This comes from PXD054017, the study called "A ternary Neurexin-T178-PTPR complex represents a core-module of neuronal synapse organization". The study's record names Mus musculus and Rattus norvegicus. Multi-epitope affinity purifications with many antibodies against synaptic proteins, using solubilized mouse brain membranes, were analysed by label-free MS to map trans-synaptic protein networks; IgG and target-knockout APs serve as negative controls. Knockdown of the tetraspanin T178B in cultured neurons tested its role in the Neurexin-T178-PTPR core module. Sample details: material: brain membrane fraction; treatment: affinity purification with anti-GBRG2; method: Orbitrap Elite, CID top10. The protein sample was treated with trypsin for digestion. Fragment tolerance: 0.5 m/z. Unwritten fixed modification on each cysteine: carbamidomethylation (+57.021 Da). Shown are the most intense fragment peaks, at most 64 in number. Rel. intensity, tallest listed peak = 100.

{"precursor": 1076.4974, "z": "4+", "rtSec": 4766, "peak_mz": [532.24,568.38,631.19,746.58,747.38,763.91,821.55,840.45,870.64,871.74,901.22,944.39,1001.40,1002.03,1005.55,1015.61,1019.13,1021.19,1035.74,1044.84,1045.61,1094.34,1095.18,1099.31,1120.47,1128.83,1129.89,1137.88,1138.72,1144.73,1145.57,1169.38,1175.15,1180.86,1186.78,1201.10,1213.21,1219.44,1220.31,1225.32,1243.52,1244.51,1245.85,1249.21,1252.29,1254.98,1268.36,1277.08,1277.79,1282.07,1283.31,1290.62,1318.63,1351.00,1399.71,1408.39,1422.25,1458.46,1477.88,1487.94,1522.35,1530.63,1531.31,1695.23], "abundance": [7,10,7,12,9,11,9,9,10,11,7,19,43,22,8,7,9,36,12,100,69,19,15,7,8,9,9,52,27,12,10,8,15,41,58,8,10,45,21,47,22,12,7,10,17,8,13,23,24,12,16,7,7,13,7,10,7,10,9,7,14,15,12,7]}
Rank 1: FVEGVVDPEDGVSGTDFDYSVSNFVDN(deam)LYGYPEGKDTLR
Estimated confidence: good
Modifications: deamidation on N27
Elemental formula: C192H276N44O69
Calculated monoisotopic mass: 4301.9441 Da
Backbone bonds with an ion: 17 of 38
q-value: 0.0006
Neutral mass: 4301.960 Da
Order not fixed by the main ion series: F1-V5, P8-V12, S13-T15, N23-F24, N27-Y29, G30-Y31, P32-R39
Explained peaks: 532.24 (b5), 568.38 (y10++), 631.19 (b6), 763.91 (y13++), 821.55 (y14++), 944.39 (y16++ or a9), 1001.40 (y17++), 1021.19 (y27+++), 1044.84 (y18++), 1094.34 (y19++), 1137.88 (y20++), 1186.78 (y32+++), 1219.44 (y21++), 1225.32 (y33+++), 1243.52 (b12), 1244.51 (b12 isotope), 1277.08 (y22++), 1282.07 (b24++), 1351.00 (y23++), 1408.39 (y24++), 1530.63 (y27++), 1695.23 (b31++)